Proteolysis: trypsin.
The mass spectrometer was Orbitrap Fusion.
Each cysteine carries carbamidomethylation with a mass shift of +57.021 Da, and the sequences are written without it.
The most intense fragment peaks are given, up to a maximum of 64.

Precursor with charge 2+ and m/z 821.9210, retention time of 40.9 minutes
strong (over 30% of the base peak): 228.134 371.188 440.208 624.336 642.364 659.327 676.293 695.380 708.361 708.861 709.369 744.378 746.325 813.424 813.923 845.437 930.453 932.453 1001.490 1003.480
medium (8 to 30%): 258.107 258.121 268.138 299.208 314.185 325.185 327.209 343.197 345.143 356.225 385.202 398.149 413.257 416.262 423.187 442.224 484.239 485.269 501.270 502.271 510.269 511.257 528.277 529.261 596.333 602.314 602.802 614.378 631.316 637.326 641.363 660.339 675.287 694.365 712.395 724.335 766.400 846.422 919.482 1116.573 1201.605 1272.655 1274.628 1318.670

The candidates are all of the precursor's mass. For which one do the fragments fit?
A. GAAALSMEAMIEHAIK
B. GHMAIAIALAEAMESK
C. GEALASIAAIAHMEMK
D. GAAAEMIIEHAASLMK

GEALASIAAIAHMEMK, candidate C.

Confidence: 90%
Peaks accounted for: 258.107 (b3) | 343.197 (a4) | 371.188 (b4) | 398.149 (internal HME) | 442.224 (b5) | 511.257 (b6-H2O) | 529.261 (b6) | 624.336 (b7-H2O) | 675.287 (y5) | 695.380 (b8-H2O) | 746.325 (y6) | 766.400 (b9-H2O) | 930.453 (y8) | 1001.490 (y9) | 1201.605 (y11) | 1272.655 (y12)